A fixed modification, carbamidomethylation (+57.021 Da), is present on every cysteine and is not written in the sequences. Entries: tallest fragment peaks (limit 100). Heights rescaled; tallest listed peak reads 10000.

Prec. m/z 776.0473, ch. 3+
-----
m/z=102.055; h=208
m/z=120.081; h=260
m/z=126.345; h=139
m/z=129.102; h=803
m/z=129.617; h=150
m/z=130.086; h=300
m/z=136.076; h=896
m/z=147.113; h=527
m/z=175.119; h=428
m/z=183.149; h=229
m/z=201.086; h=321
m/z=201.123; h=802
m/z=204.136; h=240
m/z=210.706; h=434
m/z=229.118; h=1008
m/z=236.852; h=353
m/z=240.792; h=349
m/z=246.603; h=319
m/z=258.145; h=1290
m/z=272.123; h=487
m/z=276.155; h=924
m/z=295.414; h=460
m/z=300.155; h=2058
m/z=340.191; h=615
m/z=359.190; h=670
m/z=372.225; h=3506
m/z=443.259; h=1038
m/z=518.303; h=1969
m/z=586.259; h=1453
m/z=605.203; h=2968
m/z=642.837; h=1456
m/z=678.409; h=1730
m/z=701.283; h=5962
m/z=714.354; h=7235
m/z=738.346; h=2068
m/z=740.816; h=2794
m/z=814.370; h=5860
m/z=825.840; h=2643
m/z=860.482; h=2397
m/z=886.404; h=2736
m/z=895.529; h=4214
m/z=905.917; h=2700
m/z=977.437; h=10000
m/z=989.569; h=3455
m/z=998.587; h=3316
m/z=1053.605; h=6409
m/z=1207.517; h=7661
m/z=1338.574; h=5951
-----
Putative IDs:
1. (+27.99)-TREGNDLYTEMKESGVIVEK (speculative, 35%)
Observed mass: 2325.120 Da
Annotated peaks: [(147.113, "y1"), (276.155, "y2"), (860.482, "y8"), (586.259, "b5"), (701.283, "b6"), (814.370, "b7"), (977.437, "b8"), (1207.517, "b10"), (1338.574, "b11"), (129.102, "y1-18"), (130.086, "y1-17"), (258.145, "y2-18"), (102.055, "a1"), (201.123, "internal-DL-28"), (229.118, "internal-DL"), (136.076, "immonium Y")]

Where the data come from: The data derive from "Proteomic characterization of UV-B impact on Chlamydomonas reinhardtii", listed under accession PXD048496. Taxonomy: Chlamydomonas reinhardtii. Experimental condition: material: cells, membrane-enriched pellet; treatment: UV-B; time: 16 h; medium: High Salt Medium. The peptides come from proteins digested with trypsin. The measurements were made on Q Exactive HF.